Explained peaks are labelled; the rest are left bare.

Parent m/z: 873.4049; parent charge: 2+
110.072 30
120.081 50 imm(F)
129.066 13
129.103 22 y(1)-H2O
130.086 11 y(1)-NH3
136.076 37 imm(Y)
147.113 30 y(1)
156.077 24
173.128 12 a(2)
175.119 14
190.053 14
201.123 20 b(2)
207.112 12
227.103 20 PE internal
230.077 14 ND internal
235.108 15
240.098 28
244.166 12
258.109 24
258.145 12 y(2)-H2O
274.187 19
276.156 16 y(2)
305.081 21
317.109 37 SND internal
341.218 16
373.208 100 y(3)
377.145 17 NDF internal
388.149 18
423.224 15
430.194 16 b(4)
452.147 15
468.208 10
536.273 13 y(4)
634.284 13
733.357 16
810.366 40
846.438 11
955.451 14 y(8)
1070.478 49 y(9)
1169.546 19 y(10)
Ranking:
- ISNDFVN(+0.98)AFNSYPEK - 0.98
Modifications: deamidation on N7
Precursor mass error: +0.5 ppm
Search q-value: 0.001
Residues the ladder does not order: I1-S2, N3-D4, A8-S11

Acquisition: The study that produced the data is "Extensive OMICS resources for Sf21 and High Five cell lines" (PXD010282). Organisms in this study: Spodoptera frugiperda and Trichoplusia ni. Sample conditions: strain: Sf21; material: cells; extract: tryptic peptides, high pH reversed-phase prefractionated; method: MaxQuant Andromeda peak list, HCD FTMS. The peptides result from digestion with trypsin. The software merged each recognised isotope cluster into one peak at charge 1.